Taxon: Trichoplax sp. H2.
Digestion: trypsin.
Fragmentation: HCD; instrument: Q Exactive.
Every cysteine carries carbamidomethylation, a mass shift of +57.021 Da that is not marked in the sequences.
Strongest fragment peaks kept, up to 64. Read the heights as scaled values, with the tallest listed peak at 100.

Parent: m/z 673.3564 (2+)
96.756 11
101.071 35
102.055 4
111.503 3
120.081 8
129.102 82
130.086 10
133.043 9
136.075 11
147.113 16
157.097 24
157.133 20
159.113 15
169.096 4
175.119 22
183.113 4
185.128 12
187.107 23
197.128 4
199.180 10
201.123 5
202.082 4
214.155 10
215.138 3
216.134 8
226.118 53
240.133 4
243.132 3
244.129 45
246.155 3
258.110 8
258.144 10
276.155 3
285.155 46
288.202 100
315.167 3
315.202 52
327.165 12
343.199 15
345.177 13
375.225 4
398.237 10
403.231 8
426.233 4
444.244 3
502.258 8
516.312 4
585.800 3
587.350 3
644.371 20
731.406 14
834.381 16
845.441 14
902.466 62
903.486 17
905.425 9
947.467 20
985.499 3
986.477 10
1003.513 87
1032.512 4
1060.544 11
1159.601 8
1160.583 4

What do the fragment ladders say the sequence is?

Given a precursor m/z of 673.3564 and a charge of 2+, the neutral mass equals 1344.698 Da.

We read the y series from the C-terminus, starting from water plus a proton (19.018):
y1 175.119: +156.101 = R
y2 288.202: +113.083 = L/I
y3 403.231: +115.029 = D
y4 516.312: +113.081 = L/I
y5 587.350: +71.038 = A
y6 644.371: +57.021 = G
y7 731.406: +87.035 = S
y8 845.441: +114.035 = N
y9 902.466: +57.025 = G
y10 1003.513: +101.047 = T
y(n) 1159.601: +156.088 = perhaps R, or G + V (order unknown)
Last y ion to MH+: 186.10 = perhaps S + V (order unknown)

The b ladder begins at 1.007 (a proton) and is read from the N-terminus:
b2 187.107: +186.100 = perhaps S + V (order unknown)
b3 244.129: +57.022 = G
b4 343.199: +99.070 = V
b5 444.244: +101.045 = T

The steps fix (186.100 Da)GVTGNSGALDLR, where a mass stands for residues that they leave open. Read L as L or I.

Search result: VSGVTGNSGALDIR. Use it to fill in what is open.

186.100 Da is VS, whose residues add up to 186.100.
Its calculated mass is 1344.700 Da, and the precursor gives 1344.698.

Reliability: high, 99%
Peak annotations: y1+ (175.119) | y2+ (288.202) | y3+ (403.231) | y4+ (516.312) | y5+ (587.350) | y6+ (644.371) | y7+ (731.406) | y8+ (845.441) | y9+ (902.466) | y10+ (1003.513) | y10++ (502.258) | y12+ (1159.601) | b2+ (187.107) | b3+ (244.129) | b4+ (343.199) | b5+ (444.244) | y10-H2O+ (985.499) | b2-H2O+ (169.096) | b3-H2O+ (226.118) | b5-H2O+ (426.233) | a2+ (159.113) | a3+ (216.134) | a4+ (315.202) | internal GV-CO (129.102) | internal GV (157.097) | internal AL-CO (157.133) | internal VT-H2O (183.113) | internal AL (185.128) | internal VT (201.123) | internal NS (202.082) | internal GVT-H2O (240.133) | internal GVT (258.144) | internal GVTG (315.167) | internal SGVT (345.177)